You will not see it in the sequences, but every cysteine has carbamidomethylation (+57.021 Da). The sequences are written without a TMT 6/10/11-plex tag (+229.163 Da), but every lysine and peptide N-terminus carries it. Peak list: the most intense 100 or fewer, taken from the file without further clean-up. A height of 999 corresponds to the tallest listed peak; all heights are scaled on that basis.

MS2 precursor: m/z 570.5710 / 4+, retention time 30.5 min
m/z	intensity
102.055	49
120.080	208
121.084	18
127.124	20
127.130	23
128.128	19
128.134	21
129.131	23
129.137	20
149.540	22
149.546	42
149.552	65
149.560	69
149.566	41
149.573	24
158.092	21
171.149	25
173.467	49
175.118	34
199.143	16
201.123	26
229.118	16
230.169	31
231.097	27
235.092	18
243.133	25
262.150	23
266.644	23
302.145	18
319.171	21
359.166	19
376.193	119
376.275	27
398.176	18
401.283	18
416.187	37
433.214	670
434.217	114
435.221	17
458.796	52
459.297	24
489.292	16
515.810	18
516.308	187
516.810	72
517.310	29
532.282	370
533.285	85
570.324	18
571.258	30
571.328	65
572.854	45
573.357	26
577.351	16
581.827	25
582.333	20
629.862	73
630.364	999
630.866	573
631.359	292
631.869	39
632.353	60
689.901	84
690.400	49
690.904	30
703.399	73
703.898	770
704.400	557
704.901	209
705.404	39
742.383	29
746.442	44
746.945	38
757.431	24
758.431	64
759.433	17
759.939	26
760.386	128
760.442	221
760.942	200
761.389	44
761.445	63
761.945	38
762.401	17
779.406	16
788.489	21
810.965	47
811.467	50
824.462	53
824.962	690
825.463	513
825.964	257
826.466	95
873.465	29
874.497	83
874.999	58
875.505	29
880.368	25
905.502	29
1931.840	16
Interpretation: LTKDDIDFIEVVGGGSR
Reliability: near certain
Modifications: only the fixed ones
Monoisotopic mass: 2278.2575 Da
Bond coverage: 14 of 16
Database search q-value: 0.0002
Protein: Uncharacterized protein (CTHT_0029880, G0S8H3)
Location: 328-344
Protein's organism: Chaetomium thermophilum
Stretches of unproven order: L1-K3
Matched peaks: 175.118: y1, 262.150: y2, 319.171: y3, 376.193: y4, 433.214: y5, 532.282: y6, 266.644: y6^2, 760.386: y8, 401.283: b3^2, 458.796: b4^2, 516.308: b5^2, 572.854: b6^2, 630.364: b7^2, 703.898: b8^2, 760.442: b9^2, 824.962: b10^2, 874.497: b11^2, 158.092: y1-17, 302.145: y3-17, 359.166: y4-17, 416.187: y5-17, 742.383: y8-18, 171.149: int. VV-28, 199.143: int. VV, 201.123: int. DI-28, 229.118: int. DI, 243.133: int. IE, 102.055: Imm-E, 120.080: Imm-F, 230.169: intact tag, 127.124: reporter, 127.130: reporter, 128.128: reporter, 128.134: reporter, 129.131: reporter, 129.137: reporter, 121.084: Imm-F M+1, 434.217: y5 M+1, 435.221: y5 M+2, 459.297: b4^2 M+1, 516.810: b5^2 M+1, 517.310: b5^2 M+2, 533.285: y6 M+1, 573.357: b6^2 M+1, 630.866: b7^2 M+1, 704.400: b8^2 M+1, 704.901: b8^2 M+2, 705.404: b8^2 M+3, 760.942: b9^2 M+1, 761.389: y8 M+1, 761.445: b9^2 M+2, 761.945: b9^2 M+3, 825.463: b10^2 M+1, 825.964: b10^2 M+2, 826.466: b10^2 M+3, 874.999: b11^2 M+1, 875.505: b11^2 M+2

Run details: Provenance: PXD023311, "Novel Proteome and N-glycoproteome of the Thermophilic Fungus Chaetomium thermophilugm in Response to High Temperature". The sample was taken from Thermochaetoides thermophila. The sample: strain: CGMCC 3.17990; material: mycelium; medium: CCM medium; time: 3 days growth; temperature: 30, 50 and 55 °C mixed in one TMT set; fraction: 3. The peptides result from digestion with trypsin. Note that the data were acquired on Q Exactive Plus with HCD fragmentation.